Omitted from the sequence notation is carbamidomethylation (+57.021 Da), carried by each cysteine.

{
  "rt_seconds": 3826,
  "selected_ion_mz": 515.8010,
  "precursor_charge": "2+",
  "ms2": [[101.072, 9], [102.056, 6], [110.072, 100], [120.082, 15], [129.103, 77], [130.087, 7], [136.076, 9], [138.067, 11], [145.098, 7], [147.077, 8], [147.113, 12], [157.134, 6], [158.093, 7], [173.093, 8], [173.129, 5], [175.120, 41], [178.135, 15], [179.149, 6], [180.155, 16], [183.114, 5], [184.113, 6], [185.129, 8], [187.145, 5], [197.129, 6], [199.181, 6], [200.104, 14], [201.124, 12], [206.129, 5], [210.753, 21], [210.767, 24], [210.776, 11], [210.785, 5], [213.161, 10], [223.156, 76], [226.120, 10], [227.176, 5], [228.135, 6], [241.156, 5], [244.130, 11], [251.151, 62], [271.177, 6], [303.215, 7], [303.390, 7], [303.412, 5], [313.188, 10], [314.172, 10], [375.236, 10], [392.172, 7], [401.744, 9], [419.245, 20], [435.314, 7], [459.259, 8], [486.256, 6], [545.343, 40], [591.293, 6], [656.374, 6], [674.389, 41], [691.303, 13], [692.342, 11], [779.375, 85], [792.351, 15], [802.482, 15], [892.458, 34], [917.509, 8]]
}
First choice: LDKEGISLR (prob. 99%)
PTMs: none | Chemical formula: C44H79N13O15 | Calculated mass: 1029.5819 Da | Precursor error: +5.4 ppm | Intensity explained: 20% | Specificity: one end was not made by the enzyme | Order taken from the database: G5-I6, S7-L8
Marked peaks: 175.12 y1 | 375.24 y3 | 545.34 y5 | 674.39 y6 | 802.48 y7 | 401.74 y7++ | 917.51 y8 | 459.26 y8++ | 486.26 b4 | 158.09 y1-NH3 | 271.18 y2-NH3 | 201.12 a2 | 102.06 immonium E

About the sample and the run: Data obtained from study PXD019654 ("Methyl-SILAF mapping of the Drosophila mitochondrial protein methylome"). The sample comes from Drosophila melanogaster. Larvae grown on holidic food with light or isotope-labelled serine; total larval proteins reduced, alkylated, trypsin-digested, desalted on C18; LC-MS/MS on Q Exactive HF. The peptides result from digestion with trypsin. Peptide fragmentation: HCD.